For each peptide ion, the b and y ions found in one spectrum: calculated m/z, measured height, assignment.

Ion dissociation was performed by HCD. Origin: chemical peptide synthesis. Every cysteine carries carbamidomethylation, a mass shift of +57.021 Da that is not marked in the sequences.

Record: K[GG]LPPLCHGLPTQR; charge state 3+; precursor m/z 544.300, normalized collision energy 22
356.229 : 18 "b2"
404.725 : 2 "y7^2"
480.758 : 1 "b7^2"
501.278 : 4 "y4"
565.811 : 4 "b9^2"
589.809 : 3 "y10^2"
638.335 : 100 "y11^2"
671.383 : 3 "y6"
694.877 : 2 "y12^2"
823.449 : 1 "b6"

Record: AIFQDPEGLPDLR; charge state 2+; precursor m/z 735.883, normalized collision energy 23
175.119 : 4 "y1"
185.128 : 14 "b2"
288.203 : 19 "y2"
332.197 : 16 "b3"
403.230 : 1 "y3"
448.745 : 4 "y8^2"
460.255 : 12 "b4"
500.283 : 68 "y4"
506.259 : 3 "y9^2"
570.288 : 14 "y10^2"
575.282 : 47 "b5"
613.367 : 4 "y5"
643.822 : 75 "y11^2"
670.388 : 11 "y6"
700.364 : 2 "y12^2"
799.431 : 3 "y7"
801.378 : 4 "b7"
858.399 : 4 "b8"
896.484 : 100 "y8"
971.483 : 31 "b9"
1011.511 : 40 "y9"
1139.569 : 14 "y10"
1183.563 : 3 "b11"
1286.638 : 8 "y11"
1296.647 : 1 "b12"

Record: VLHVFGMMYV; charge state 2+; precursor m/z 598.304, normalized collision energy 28
118.086 : 23 "y1"
281.150 : 66 "y2"
350.219 : 17 "b3"
392.712 : 4 "b7^2"
449.287 : 19 "b4"
458.233 : 4 "b8^2"
596.355 : 8 "b5"
653.377 : 15 "b6"
784.417 : 80 "b7"
915.458 : 100 "b8"
1078.521 : 17 "b9"

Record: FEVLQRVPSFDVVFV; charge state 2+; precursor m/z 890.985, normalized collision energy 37
118.086 : 3 "y1"
265.155 : 47 "y2"
277.118 : 73 "b2"
376.187 : 28 "b3"
436.753 : 1 "b7^2"
489.271 : 5 "b4"
617.329 : 4 "b5"
659.843 : 7 "b11^2"
709.377 : 1 "b12^2"
773.430 : 37 "b6"
872.499 : 35 "b7"
1056.584 : 4 "b9"
1164.641 : 2 "y10"
1203.652 : 2 "b10"
1292.700 : 2 "y11"
1318.679 : 100 "b11"
1405.784 : 2 "y12"
1417.747 : 15 "b12"
1516.816 : 5 "b13"

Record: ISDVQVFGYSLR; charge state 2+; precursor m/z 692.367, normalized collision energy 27
175.119 : 5 "y1"
201.123 : 15 "b2"
288.203 : 3 "y2"
316.150 : 54 "b3"
371.698 : 1 "y6^2"
375.235 : 15 "y3"
415.219 : 20 "b4"
485.261 : 3 "y8^2"
534.795 : 2 "y9^2"
538.298 : 8 "y4"
543.277 : 17 "b5"
595.320 : 49 "y5"
635.825 : 1 "y11^2"
642.346 : 12 "b6"
742.388 : 100 "y6"
789.414 : 3 "b7"
841.457 : 62 "y7"
969.515 : 69 "y8"
1068.584 : 10 "y9"
1183.611 : 16 "y10"
1270.643 : 14 "y11"

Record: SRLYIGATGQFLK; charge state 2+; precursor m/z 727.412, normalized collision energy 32
147.113 : 59 "y1"
244.140 : 9 "b2"
260.197 : 47 "y2"
381.219 : 4 "b7^2"
407.265 : 28 "y3"
431.743 : 16 "b8^2"
460.253 : 8 "b9^2"
520.288 : 10 "b4"
524.283 : 12 "b10^2"
535.324 : 3 "y4"
592.345 : 12 "y5"
597.817 : 25 "b11^2"
633.372 : 24 "b5"
690.393 : 6 "b6"
693.393 : 9 "y6"
761.430 : 34 "b7"
764.430 : 2 "y7"
821.452 : 22 "y8"
862.478 : 26 "b8"
919.500 : 27 "b9"
934.536 : 13 "y9"
1047.558 : 100 "b10"
1097.599 : 6 "y10"
1194.627 : 76 "b11"
1210.683 : 8 "y11"
1307.711 : 32 "b12"

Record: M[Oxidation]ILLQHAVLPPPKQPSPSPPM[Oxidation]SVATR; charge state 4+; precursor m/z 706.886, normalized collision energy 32
175.119 : 7 "y1"
261.127 : 14 "b2"
347.204 : 4 "y3"
374.211 : 13 "b3"
376.710 : 14 "b6^2"
389.200 : 16 "y7^2"
412.228 : 37 "b7^2"
437.726 : 100 "y8^2"
446.272 : 3 "y4"
461.763 : 16 "b8^2"
487.295 : 3 "b4"
518.305 : 3 "b9^2"
529.769 : 9 "y10^2"
533.304 : 12 "y5"
566.831 : 3 "b10^2"
573.285 : 2 "y11^2"
597.314 : 9 "y17^3"
615.353 : 4 "b5"
621.811 : 5 "y12^2"
680.340 : 6 "y6"
752.412 : 7 "b6"
777.392 : 32 "y7"
791.961 : 6 "b14^2"
798.414 : 8 "y15^2"
823.449 : 15 "b7"
840.487 : 2 "b15^2"
846.941 : 26 "y16^2"
855.472 : 3 "y24^3"
874.445 : 20 "y8"
884.003 : 5 "b16^2"
895.467 : 58 "y17^2"
922.518 : 29 "b8"
952.009 : 8 "y18^2"
961.477 : 5 "y9"
976.045 : 5 "b18^2"
1001.543 : 1 "y19^2"
1035.602 : 32 "b9"
1058.530 : 13 "y10"
1132.655 : 2 "b10"
1145.562 : 2 "y11"
1242.615 : 16 "y12"
1370.673 : 2 "y13"
1595.821 : 2 "y15"

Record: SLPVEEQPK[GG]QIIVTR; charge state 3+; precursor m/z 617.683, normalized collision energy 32
175.119 : 18 "y1"
201.123 : 37 "b2"
276.167 : 22 "y2"
298.176 : 5 "b3"
375.235 : 45 "y3"
486.303 : 3 "y7^2"
488.319 : 75 "y4"
534.830 : 100 "y8^2"
598.859 : 4 "y9^2"
601.403 : 60 "y5"
663.380 : 3 "y10^2"
727.902 : 9 "y11^2"
729.462 : 67 "y6"
777.436 : 6 "y12^2"
825.962 : 33 "y13^2"
971.600 : 11 "y7"
1068.652 : 81 "y8"
1196.711 : 10 "y9"
1325.754 : 8 "y10"
1454.796 : 6 "y11"

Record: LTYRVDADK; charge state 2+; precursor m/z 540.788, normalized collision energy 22
147.113 : 59 "y1"
215.139 : 13 "b2"
262.140 : 16 "y2"
333.177 : 100 "y3"
433.722 : 12 "y7^2"
448.204 : 5 "y4"
467.735 : 6 "b8^2"
484.246 : 16 "y8^2"
534.303 : 5 "b4"
547.272 : 6 "y5"
633.372 : 5 "b5"
748.399 : 88 "b6"
819.436 : 16 "b7"
866.437 : 12 "y7"
934.463 : 80 "b8"
967.484 : 6 "y8"

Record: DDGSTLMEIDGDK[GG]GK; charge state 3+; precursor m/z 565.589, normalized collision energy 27
147.113 : 15 "y1"
204.134 : 8 "y2"
231.061 : 32 "b2"
288.083 : 8 "b3"
309.664 : 3 "y5^2"
367.177 : 7 "y6^2"
375.115 : 3 "b4"
423.719 : 7 "y7^2"
446.272 : 12 "y3"
553.761 : 13 "y9^2"
561.299 : 7 "y4"
589.246 : 9 "b6"
610.303 : 9 "y10^2"
618.321 : 43 "y5"
660.827 : 9 "y11^2"
732.854 : 16 "y13^2"
733.348 : 100 "y6"
846.432 : 41 "y7"
849.329 : 10 "b8"
975.474 : 32 "y8"
1106.515 : 20 "y9"
1219.599 : 3 "y10"

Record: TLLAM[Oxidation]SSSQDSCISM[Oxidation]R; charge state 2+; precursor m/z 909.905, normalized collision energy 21
175.119 : 12 "y1"
215.139 : 14 "b2"
322.154 : 10 "y2"
328.223 : 20 "b3"
399.260 : 17 "b4"
409.186 : 73 "y3"
522.270 : 17 "y4"
546.296 : 20 "b5"
633.328 : 17 "b6"
682.301 : 23 "y5"
710.779 : 14 "y12^2"
720.360 : 13 "b7"
746.297 : 54 "y13^2"
769.333 : 29 "y6"
802.839 : 100 "y14^2"
807.392 : 5 "b8"
884.360 : 30 "y7"
935.450 : 15 "b9"
1012.419 : 20 "y8"
1050.477 : 18 "b10"
1099.451 : 34 "y9"
1137.509 : 8 "b11"
1186.483 : 25 "y10"
1273.515 : 40 "y11"
1297.540 : 9 "b12"
1410.624 : 23 "b13"
1420.550 : 15 "y12"
1491.587 : 10 "y13"